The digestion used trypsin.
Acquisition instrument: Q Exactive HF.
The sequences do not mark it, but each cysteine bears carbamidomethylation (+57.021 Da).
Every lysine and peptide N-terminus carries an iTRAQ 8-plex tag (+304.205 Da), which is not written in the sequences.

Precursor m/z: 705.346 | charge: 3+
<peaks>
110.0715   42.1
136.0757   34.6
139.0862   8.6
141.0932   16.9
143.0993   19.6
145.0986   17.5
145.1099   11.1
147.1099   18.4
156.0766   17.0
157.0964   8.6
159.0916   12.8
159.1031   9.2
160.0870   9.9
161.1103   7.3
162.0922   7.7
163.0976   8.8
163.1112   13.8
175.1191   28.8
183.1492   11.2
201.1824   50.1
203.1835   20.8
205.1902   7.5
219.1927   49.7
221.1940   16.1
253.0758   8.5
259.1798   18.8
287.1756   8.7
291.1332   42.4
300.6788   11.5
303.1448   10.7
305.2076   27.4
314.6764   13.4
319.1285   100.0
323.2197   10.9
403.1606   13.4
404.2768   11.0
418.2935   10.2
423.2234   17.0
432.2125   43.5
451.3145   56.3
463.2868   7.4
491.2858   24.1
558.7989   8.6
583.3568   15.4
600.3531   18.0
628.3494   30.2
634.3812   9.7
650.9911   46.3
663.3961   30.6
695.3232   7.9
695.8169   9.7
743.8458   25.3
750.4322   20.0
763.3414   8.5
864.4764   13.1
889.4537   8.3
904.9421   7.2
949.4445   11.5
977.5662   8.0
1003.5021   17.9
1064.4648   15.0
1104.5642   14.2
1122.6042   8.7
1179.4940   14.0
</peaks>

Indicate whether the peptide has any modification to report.
Yes, the following: deamidation on N6.

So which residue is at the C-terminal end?
It is arginine (R).

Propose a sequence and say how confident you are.
  WHPPLN[Deamidated]DSVCEVAER 0.99

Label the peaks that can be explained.
110.0715 -> immonium H; 159.0916 -> immonium W; 175.1191 -> y1+; 314.6764 -> b2++; 423.2234 -> internal-PPLN[Deamidated]; 491.2858 -> b1+; 600.3531 -> a2+; 628.3494 -> b2+; 695.3232 -> y12++; 743.8458 -> y13++; 763.3414 -> y6+; 949.4445 -> y8+; 1064.4648 -> y9+; 1179.4940 -> y10+

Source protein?
C-type lectin (C7M84_010808, A0A423T3D3), residues 161 to 175.

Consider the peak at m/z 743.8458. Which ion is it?
mz=743.8458; ion=y13++; description=the last 13 residues (PPLNDSVCEVAER), charge 2+

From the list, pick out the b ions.
b1 and b2.